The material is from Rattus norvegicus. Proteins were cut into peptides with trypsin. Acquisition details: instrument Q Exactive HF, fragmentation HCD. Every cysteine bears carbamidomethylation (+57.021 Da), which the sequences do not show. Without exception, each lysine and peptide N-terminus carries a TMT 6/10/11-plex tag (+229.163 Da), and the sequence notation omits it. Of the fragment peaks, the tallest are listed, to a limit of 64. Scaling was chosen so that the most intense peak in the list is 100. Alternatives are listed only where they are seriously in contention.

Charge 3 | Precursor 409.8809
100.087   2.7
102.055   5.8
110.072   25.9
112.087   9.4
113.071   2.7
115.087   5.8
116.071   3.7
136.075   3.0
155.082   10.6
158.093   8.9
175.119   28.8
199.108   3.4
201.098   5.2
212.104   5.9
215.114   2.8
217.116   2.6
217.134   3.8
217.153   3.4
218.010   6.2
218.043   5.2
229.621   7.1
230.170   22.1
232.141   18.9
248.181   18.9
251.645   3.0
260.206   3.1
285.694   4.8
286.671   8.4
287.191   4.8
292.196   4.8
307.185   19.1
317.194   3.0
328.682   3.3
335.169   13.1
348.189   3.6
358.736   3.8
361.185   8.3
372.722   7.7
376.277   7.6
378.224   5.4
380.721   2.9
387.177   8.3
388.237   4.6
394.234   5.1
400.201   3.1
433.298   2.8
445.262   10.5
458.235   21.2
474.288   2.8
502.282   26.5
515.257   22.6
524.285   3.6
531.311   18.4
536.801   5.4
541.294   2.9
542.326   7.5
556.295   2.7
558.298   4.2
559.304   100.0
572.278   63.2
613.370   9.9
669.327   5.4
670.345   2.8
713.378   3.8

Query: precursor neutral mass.
In daltons, 1226.621, from (m/z − 1.00728) × 3.

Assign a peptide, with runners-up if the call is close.
GTGGGPGGPEGR - near certain

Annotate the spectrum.
102.055 Imm-E, 112.087 Imm-R-NH3, 155.082 int. GP, 158.093 y1-NH3, 175.119 y1, 212.104 int. GGP, 215.114 y2-NH3, 229.621 y4^2+, 230.170 cleaved tag, 232.141 y2, 287.191 b1, 335.169 y7^2+, 361.185 y3, 388.237 b2, 445.262 b3, 458.235 y4, 474.288 a4, 502.282 b4, 515.257 y5, 531.311 a5, 541.294 b5-H2O, 559.304 b5, 572.278 y6, 669.327 y7, 713.378 b7

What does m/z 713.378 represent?
The ion b7 gives the peak at m/z 713.378; it corresponds to the first 7 residues (GTGGGPG), charge 1+.

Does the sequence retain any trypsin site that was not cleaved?
Missed sites: 0.

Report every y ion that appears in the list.
y1, y2, y3, y4, y5, y6 and y7.